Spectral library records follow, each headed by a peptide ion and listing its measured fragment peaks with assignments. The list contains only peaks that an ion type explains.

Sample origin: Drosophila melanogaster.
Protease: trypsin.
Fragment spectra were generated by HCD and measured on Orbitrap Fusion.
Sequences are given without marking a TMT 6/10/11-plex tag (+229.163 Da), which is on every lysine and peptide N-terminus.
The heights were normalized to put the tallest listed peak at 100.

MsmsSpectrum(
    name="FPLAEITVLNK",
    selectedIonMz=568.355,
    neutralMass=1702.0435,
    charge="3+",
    peak_mz=np.array([120.081, 173.128, 185.165, 197.128, 201.087, 201.123, 211.144, 213.160, 215.139, 230.170, 349.243, 376.275, 377.238, 411.223, 473.292, 490.318, 559.380, 585.393, 586.374, 587.375, 603.402, 630.418, 658.412, 685.444, 702.471, 759.460, 787.455, 803.519, 872.544, 900.539, 916.602, 983.576, 1001.586, 1082.644]),
    ab=np.array([2, 7, 2, 11, 5, 3, 2, 1, 4, 25, 4, 26, 22, 3, 8, 67, 4, 1, 5, 32, 63, 4, 48, 1, 17, 8, 100, 13, 2, 11, 1, 22, 8, 1]),
    label=["imm F", "int. TV-CO", "int. VL-CO", "int. IT-H2O", "int. AE", "int. TV", "int. PL", "int. VL", "int. IT", "cleaved tag", "a1", "y1", "b1", "int. PLAE", "y2-NH3", "y2", "a3", "y3-H2O", "y3-NH3", "b3", "y3", "a4", "b4", "y4-NH3", "y4", "a5", "b5", "y5", "a6", "b6", "y6", "b7-H2O", "b7", "b8-H2O"]
)
Certainty: secure, 99%